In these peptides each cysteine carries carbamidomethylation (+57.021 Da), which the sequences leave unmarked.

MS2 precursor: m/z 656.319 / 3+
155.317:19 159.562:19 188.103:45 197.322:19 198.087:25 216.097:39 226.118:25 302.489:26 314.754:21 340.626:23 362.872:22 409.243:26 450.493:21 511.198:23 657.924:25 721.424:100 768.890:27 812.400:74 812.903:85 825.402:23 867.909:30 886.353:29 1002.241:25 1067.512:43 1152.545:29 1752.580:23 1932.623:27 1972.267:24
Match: NTQSAANKDNSDPSKYVK
Confidence in the match: very likely
Modified residues: none; Calculated mass: 1965.9392 Da; Matched intensity: 52%; Cleavages seen: 6 of 17; Protein: Peptidase family M28 (Fjoh_4661, A5FAV9); Position in protein: 19-36; Protein's organism: Flavobacterium johnsoniae; Residues the ladder does not order: N1-T2, A5-K8, D9-D12, P13-K15, Y16-K18
Fragment assignments: 188.103 a2; 198.087 b2-18; 216.097 b2; 409.243 y3; 721.424 y6; 768.890 y14^2; 812.400 y15^2; 812.903 y15^2 M+1; 867.909 y16-17^2; 1152.545 y10

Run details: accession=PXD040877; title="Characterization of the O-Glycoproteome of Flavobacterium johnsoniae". This sample is of Flavobacterium johnsoniae UW101 origin. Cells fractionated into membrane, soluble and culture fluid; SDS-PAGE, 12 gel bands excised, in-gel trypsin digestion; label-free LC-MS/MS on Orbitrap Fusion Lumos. Sample conditions: strain: UW101; extract: SDS-PAGE gel bands, trypsin digest. The proteins underwent trypsin digestion. Spectrometer: Orbitrap Fusion Lumos.